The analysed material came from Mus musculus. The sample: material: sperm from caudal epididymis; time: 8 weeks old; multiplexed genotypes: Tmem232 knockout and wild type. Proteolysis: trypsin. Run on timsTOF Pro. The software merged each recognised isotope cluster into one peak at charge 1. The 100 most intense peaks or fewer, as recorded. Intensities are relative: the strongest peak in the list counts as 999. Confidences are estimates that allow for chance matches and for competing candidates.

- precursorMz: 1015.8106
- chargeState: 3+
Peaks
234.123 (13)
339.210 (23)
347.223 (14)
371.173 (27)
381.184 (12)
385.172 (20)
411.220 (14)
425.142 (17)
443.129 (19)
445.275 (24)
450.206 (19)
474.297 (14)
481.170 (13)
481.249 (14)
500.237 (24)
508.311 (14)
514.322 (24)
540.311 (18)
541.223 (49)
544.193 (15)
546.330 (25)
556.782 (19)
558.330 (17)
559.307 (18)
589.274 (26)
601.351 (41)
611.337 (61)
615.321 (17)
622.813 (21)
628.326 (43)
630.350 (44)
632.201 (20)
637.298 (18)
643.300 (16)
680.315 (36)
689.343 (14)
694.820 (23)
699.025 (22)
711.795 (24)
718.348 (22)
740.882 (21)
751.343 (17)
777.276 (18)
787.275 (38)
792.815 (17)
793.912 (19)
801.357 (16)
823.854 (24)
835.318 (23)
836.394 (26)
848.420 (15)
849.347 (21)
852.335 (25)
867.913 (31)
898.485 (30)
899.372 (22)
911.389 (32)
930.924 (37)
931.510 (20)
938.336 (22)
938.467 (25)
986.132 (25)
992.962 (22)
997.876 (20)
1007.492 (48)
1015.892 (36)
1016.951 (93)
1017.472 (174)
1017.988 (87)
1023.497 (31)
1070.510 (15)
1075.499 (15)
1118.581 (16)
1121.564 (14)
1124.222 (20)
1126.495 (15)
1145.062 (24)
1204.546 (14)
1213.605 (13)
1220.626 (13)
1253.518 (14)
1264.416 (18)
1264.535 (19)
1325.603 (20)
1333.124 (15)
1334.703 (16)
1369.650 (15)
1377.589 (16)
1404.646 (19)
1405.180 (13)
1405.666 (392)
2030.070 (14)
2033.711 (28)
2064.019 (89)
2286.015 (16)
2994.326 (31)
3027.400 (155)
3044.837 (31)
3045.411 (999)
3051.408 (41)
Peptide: HTAAC[+57.0215]PLC[+57.0215]AFC[+57.0215]SLKLEQC[+57.0215]HSEASVLR 0.90
Mods: carbamidomethylation on C5, carbamidomethylation on C8, carbamidomethylation on C11 and carbamidomethylation on C18
Mass error: +0.4 ppm
Matched intensity: 32%
Species: Mus musculus
Order taken from the database: H1-A4, P6-L7, F10-C18, H19-A22, S23-R26
Marked peaks: 381.184 [b4+], 474.297 [y4+], 541.223 [b5+], 751.343 [b7+], 898.485 [y8+], 911.389 [b8+], 1023.497 [y17-H2O++], 1333.124 [y22++], 2064.019 [y17+], 3045.411 [prec+]